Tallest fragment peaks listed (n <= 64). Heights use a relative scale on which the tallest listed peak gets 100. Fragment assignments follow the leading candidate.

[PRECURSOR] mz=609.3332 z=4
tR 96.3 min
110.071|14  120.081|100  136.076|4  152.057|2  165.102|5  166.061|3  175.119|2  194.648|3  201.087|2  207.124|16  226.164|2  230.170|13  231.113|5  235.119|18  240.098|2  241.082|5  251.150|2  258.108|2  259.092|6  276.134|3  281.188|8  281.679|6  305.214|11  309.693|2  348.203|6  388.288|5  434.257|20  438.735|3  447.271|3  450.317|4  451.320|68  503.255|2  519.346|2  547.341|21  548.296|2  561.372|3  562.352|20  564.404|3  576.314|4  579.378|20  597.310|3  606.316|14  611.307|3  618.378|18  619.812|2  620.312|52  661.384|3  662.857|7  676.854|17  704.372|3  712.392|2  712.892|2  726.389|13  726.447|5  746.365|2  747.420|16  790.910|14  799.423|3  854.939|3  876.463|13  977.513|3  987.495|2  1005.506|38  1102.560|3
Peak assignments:
m/z 451.320: y1
m/z 226.164: y1++
m/z 579.378: y2
m/z 726.447: y3
m/z 606.316: y12+++
m/z 434.257: b1
m/z 547.341: b2
m/z 618.378: b3
m/z 747.420: b4
m/z 876.463: b5
m/z 1005.506: b6
m/z 1102.560: b7
m/z 620.312: b8++
m/z 676.854: b9++
m/z 726.389: b10++
m/z 790.910: b11++
m/z 854.939: b12++
m/z 561.372: y2-H2O
m/z 562.352: y2-NH3
m/z 281.679: y2-NH3++
m/z 987.495: b6-H2O
m/z 611.307: b8-H2O++
m/z 519.346: a2
m/z 977.513: a6
m/z 201.087: int. AE
m/z 207.124: int. PH-CO
m/z 235.119: int. PH
m/z 240.098: int. EQ-H2O
m/z 241.082: int. EE-H2O
m/z 251.150: int. HL
m/z 258.108: int. EQ
m/z 259.092: int. EE
m/z 276.134: int. QF
m/z 348.203: int. PHL
m/z 447.271: int. PHLV
m/z 576.314: int. PHLVE
m/z 704.372: int. PHLVEQ
m/z 110.071: Imm-H
m/z 120.081: Imm-F
m/z 305.214: tag ion
Likeliest peptide: [TMTpro]-ELAEEEPHLVEQFQK[TMTpro] - firm
Intensity explained: 87%
Bond coverage: 14 of 14
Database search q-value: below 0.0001
Protein: Peroxisomal biogenesis factor 19 (PEX19, P40855)
Position in protein: 93-107
Protein's organism: Homo sapiens
Neutral mass: 2433.304 Da
Order not shown by the fragments: none

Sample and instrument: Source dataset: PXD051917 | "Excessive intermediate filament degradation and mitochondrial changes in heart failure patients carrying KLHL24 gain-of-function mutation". Source organism: Homo sapiens. Digestion was done with trypsin. Precursors were fragmented using HCD; instrument: Orbitrap Exploris 480.